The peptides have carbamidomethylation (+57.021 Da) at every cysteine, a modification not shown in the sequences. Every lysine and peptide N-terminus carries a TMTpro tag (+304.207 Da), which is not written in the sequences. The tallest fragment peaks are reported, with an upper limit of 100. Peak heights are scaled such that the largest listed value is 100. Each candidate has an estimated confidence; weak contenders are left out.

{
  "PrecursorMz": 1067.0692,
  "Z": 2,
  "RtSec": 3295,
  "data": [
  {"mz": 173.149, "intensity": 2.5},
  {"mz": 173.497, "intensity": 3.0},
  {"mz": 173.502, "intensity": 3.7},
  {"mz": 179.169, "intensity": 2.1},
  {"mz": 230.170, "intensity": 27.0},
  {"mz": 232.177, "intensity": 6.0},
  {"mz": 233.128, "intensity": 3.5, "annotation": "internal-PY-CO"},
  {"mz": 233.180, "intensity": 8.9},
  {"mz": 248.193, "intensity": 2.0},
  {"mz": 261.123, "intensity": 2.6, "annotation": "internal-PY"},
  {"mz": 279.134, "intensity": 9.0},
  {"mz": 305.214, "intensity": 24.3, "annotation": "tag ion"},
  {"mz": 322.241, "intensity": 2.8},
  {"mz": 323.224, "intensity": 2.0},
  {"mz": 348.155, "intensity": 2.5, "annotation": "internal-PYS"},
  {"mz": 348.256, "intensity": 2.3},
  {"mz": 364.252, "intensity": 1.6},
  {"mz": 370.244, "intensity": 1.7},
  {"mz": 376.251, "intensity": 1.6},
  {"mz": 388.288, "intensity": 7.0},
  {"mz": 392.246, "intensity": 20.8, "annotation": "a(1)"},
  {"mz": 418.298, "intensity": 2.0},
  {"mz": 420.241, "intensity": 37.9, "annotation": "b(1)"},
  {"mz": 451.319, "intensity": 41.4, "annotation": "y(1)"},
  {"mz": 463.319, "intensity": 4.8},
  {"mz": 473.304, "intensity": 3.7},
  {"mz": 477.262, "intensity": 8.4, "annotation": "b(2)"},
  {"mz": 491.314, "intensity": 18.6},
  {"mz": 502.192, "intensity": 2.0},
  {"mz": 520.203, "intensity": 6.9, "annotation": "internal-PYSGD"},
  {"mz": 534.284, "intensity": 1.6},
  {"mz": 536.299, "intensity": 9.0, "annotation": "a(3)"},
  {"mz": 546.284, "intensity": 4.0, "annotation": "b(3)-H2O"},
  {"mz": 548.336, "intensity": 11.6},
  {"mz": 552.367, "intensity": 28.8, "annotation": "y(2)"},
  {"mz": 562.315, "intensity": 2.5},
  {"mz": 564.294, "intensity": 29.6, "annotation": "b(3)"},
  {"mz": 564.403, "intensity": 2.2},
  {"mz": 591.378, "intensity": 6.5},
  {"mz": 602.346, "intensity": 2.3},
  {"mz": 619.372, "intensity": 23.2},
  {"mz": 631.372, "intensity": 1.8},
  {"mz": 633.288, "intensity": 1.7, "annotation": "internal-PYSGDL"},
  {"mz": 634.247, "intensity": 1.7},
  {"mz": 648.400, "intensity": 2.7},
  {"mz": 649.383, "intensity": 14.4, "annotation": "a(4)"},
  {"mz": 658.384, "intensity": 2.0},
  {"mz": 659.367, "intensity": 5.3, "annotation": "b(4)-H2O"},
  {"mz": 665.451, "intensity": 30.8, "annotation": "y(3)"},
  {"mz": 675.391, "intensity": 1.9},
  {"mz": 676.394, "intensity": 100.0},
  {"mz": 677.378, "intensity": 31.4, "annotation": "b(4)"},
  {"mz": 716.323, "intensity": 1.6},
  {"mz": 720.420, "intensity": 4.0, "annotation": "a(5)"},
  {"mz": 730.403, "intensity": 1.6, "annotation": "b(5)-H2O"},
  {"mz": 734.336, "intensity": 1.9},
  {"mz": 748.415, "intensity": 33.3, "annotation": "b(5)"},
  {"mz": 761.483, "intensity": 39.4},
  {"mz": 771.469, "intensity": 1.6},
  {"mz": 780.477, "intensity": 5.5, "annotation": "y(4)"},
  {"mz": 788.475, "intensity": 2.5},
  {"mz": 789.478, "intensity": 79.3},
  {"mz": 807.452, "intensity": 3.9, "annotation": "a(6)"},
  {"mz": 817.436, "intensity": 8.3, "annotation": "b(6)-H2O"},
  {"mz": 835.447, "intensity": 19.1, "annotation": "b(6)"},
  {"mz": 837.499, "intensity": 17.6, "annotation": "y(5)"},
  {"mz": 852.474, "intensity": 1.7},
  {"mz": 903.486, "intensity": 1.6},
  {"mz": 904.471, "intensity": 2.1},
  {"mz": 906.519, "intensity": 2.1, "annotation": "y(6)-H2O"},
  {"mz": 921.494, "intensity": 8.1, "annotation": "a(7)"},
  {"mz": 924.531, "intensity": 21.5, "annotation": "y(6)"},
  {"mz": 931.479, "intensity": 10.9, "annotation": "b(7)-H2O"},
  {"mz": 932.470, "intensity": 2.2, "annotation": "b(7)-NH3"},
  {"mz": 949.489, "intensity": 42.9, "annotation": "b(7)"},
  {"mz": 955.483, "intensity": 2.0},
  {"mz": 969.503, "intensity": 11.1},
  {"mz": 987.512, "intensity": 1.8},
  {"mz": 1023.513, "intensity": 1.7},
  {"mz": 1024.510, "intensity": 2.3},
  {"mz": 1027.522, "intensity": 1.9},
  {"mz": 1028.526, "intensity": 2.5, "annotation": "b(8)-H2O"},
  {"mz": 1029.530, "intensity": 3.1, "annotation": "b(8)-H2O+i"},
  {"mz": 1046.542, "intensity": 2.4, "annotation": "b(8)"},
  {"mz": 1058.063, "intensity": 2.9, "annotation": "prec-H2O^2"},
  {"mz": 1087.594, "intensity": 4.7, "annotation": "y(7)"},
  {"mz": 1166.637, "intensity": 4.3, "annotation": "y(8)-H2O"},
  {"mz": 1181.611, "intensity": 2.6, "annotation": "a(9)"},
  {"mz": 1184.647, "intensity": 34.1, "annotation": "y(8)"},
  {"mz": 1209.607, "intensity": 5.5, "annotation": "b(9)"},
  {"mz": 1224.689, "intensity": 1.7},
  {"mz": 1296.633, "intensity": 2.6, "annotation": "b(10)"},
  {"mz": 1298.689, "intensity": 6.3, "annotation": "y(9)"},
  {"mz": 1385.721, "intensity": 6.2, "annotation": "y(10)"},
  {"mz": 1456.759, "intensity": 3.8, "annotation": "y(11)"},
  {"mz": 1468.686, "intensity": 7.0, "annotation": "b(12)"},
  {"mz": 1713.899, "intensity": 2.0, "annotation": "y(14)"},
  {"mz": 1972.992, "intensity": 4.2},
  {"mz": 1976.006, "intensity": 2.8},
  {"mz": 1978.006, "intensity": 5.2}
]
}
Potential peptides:
1) DGSLASNPYSGDLTK (very high, 99%)
PTMs: only the fixed ones
Monoisotopic mass: 2132.1247 Da
Error: -0.4 ppm
Backbone bonds with an ion: 14 of 14
Order not shown by the fragments: none

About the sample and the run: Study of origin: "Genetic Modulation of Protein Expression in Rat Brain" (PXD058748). The sample under study is from Rattus norvegicus. Experimental condition: material: whole brain. Peptides were produced with trypsin as the protease. Measured on Orbitrap Fusion (HCD).